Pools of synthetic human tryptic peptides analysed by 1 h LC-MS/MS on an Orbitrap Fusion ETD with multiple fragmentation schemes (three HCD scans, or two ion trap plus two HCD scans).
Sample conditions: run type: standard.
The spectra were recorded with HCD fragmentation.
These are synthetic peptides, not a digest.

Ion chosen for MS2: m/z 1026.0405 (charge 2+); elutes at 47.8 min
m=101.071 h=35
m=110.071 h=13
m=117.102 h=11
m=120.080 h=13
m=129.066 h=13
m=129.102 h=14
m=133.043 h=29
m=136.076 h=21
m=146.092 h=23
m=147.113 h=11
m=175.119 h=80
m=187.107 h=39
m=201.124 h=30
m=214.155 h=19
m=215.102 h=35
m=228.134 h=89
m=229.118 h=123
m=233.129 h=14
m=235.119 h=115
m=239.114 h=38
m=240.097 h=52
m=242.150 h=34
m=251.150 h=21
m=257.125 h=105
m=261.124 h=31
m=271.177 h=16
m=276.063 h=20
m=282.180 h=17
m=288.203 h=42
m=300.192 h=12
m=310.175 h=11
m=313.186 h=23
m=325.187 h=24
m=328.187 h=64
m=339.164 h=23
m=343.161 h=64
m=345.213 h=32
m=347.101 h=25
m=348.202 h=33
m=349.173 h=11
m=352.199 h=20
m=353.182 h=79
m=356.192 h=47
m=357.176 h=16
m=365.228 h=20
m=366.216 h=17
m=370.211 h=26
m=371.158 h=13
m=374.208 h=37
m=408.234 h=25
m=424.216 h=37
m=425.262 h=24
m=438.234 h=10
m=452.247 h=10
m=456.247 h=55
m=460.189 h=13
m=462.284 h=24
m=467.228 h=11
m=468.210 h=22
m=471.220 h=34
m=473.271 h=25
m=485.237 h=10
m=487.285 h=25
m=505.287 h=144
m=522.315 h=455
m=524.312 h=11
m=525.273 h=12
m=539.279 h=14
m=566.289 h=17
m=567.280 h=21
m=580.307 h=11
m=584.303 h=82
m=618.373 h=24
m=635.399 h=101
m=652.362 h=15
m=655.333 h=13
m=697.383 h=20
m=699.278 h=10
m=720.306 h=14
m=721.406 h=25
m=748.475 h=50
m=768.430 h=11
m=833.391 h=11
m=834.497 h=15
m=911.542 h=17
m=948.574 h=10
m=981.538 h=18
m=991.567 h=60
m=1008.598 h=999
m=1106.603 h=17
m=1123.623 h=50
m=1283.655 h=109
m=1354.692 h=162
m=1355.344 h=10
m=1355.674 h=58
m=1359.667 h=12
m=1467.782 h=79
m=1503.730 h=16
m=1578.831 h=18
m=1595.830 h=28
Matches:
1. IDVQQLAC(cam)DPYLLPHIR [secure]
Mods: carbamidomethylation on C8; Monoisotopic mass: 2050.0670 Da; Cleavages seen: 15 of 16; Observed mass: 2050.066 Da; Order not shown by the fragments: I1-D2
Peak assignments:
ion	m/z
immonium Q	101.071
immonium H	110.071
immonium C(cam)	133.043
immonium Y	136.076
y1	175.119
internal DV-CO	187.107
a2	201.124
internal QL-CO	214.155
internal DV	215.102
internal VQ	228.134
b2	229.118
internal PY-CO	233.129
internal PH	235.119
internal QL	242.150
internal HI	251.150
internal QQ	257.125
internal PY	261.124
y2-NH3	271.177
internal C(cam)D	276.063
y2	288.203
a3	300.192
b3-H2O	310.175
internal QLA	313.186
b3	328.187
internal DVQ	343.161
internal AC(cam)D	347.101
internal LPH	348.202
internal VQQ	356.192
internal QQL	370.211
internal PYL	374.208
y3-NH3	408.234
y3	425.262
b4-H2O	438.234
b4	456.247
internal LAC(cam)D	460.189
internal DVQQ	471.220
y4-NH3	505.287
y4	522.315
b5-H2O	566.289
b5-NH3	567.280
b5	584.303
y5-NH3	618.373
y5	635.399
b6	697.383
internal PYLLPH	721.406
y6	748.475
b7	768.430
y7	911.542
y8-NH3	991.567
y8	1008.598
y9-NH3	1106.603
y9	1123.623
y10	1283.655
y11	1354.692
y12	1467.782
y13	1595.830